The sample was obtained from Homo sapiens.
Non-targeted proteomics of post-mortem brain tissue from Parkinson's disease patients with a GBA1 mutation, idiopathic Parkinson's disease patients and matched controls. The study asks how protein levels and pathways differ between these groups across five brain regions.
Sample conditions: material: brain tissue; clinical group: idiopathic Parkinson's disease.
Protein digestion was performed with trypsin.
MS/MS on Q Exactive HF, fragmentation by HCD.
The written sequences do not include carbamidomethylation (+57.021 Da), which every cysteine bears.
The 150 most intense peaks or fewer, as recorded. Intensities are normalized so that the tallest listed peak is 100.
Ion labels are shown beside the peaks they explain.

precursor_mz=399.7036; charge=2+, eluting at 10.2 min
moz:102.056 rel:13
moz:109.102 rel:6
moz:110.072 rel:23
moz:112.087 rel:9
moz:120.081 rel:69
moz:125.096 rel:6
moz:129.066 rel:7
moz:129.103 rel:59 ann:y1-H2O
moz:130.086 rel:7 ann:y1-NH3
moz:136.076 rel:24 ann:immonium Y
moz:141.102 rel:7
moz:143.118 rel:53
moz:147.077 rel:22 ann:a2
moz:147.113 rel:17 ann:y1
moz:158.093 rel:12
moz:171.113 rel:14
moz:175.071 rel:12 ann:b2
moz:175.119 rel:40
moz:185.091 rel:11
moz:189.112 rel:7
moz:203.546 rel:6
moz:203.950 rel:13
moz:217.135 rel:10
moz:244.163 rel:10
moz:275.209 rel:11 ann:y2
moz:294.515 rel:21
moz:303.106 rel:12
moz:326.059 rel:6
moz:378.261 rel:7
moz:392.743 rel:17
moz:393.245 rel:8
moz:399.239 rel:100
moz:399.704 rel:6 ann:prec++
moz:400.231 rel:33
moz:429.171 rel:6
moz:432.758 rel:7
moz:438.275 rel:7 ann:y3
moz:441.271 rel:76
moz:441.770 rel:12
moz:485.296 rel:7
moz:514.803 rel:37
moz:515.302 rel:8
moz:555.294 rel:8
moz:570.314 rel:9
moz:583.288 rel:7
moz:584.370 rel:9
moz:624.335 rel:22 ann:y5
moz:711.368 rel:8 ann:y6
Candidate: SSDAYKK
Match confidence: 0.99
Alternative assignments: none
Modified residues: none | Formula: C34H55N9O13 | Error: +0.9 ppm | Cleavages seen: 5 of 6 | From protein: Synaptosomal-associated protein 25 (SNAP25, P60880) | Residues: 97-103 | Organism: Homo sapiens | Precursor neutral mass: 797.393 Da | Order not shown by the fragments: D3-A4